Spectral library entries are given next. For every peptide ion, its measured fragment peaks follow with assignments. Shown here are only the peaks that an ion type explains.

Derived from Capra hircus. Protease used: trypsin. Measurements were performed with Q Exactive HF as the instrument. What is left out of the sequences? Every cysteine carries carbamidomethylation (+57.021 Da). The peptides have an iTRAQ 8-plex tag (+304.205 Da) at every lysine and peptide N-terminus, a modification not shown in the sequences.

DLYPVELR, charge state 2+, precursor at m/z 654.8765
420.235 = 100 [b(1)] | 288.203 = 76 [y(2)] | 889.515 = 70 [y(7)] | 175.119 = 60 [y(1)] | 696.383 = 53 [b(3)]
613.367 = 41 [y(5)] | 533.320 = 40 [b(2)] | 326.171 = 34 [internal PVE] | 136.076 = 26 [Y immonium] | 776.429 = 22 [y(6)]
596.341 = 21 [y(5)-NH3] | 668.389 = 21 [a(3)] | 197.129 = 21 [internal PV] | 158.093 = 20 [y(1)-NH3] | 169.133 = 19 [internal PV-CO]
271.177 = 12 [y(2)-NH3] | 505.326 = 10 [a(2)] | 439.254 = 8 [internal PVEL] | 112.087 = 7 [R-NH3 immonium] | 489.234 = 6 [internal YPVE]
759.402 = 6 [y(6)-NH3] | 229.118 = 6 [internal VE] | 892.504 = 5 [b(5)]
ID confidence: very high

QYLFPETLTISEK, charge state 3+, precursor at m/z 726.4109
856.483 = 100 [b(4)] | 709.414 = 88 [b(3)] | 596.331 = 76 [b(2)] | 433.267 = 65 [b(1)] | 667.385 = 64 [y(3)]
451.316 = 49 [y(1)] | 310.140 = 42 [internal PET-H2O] | 227.103 = 38 [internal PE] | 328.151 = 30 [internal PET] | 136.076 = 24 [Y immonium]
828.489 = 23 [a(4)] | 187.145 = 21 [internal TL-CO] | 780.473 = 19 [y(4)] | 568.338 = 15 [a(2)] | 199.108 = 15 [internal PE-CO]
681.425 = 14 [a(3)] | 580.358 = 14 [y(2)] | 1165.620 = 14 [b(7)-H2O] | 881.516 = 12 [y(5)] | 215.139 = 12 [internal TL]
ID confidence: very high